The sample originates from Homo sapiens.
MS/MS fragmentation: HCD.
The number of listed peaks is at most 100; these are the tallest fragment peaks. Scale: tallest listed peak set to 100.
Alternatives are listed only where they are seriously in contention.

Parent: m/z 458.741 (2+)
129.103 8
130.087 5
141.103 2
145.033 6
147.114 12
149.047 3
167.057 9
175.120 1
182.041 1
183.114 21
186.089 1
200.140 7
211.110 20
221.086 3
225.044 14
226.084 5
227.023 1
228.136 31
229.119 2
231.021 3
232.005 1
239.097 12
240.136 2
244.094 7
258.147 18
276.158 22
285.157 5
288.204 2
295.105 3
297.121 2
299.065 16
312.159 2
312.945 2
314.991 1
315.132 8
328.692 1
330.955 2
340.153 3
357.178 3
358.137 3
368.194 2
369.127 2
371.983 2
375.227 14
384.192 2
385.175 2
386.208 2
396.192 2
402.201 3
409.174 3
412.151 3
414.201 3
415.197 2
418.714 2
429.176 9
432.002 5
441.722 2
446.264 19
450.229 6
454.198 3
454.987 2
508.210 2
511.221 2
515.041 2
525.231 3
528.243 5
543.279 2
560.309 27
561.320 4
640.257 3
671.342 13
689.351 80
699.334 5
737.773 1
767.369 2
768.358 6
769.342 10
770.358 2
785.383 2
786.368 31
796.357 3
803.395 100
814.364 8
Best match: LNENAVEK (confidence 99%)
Molecular formula: C38H65N11O15
Monoisotopic mass: 915.4662 Da
Matched intensity: 71%
Bond coverage: 7 of 7
From protein: Adenosylhomocysteinase (AHCY, P23526)
Protein positions: 311-318
Protein's organism: Homo sapiens
Precursor neutral mass: 915.467 Da
Explained peaks: y1 = 147.114 | y2 = 276.158 | y3 = 375.227 | y4 = 446.264 | y5 = 560.309 | y6 = 689.351 | y7 = 803.395 | y7^2 = 402.201 | b2 = 228.136 | b3 = 357.178 | y1-18 = 129.103 | y1-17 = 130.087 | y2-18 = 258.147 | y5-17 = 543.279 | y6-18 = 671.342 | y7-18 = 785.383 | y7-17 = 786.368 | b2-17 = 211.110 | b3-17 = 340.153 | b4-17 = 454.198 | b5-17 = 525.231 | a2 = 200.140 | precursor-17^2 = 450.229 | int(NA) = 186.089 | int(NE-18) = 226.084 | int(VE) = 229.119 | int(NE) = 244.094 | int(NAV) = 285.157 | int(ENA-18) = 297.121 | int(ENA) = 315.132 | int(NEN) = 358.137 | int(ENAV) = 414.201 | int(NENA) = 429.176